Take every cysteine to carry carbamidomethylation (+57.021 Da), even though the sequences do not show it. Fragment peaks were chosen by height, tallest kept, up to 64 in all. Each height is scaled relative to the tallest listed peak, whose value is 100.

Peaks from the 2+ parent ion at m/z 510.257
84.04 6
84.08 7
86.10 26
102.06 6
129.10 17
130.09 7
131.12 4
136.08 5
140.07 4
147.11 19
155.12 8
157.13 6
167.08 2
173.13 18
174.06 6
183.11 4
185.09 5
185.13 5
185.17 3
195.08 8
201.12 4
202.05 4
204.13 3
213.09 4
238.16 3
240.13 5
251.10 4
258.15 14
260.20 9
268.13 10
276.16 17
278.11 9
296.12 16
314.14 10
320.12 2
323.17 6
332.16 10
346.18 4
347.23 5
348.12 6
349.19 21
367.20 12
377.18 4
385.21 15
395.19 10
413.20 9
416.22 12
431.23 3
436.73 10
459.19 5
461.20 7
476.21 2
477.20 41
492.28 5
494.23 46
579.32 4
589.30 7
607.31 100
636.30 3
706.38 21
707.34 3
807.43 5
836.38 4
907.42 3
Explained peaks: nothing assigned
Call: unassigned
Precursor neutral mass: 1018.499 Da

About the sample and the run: The sample under study is from Borreliella burgdorferi.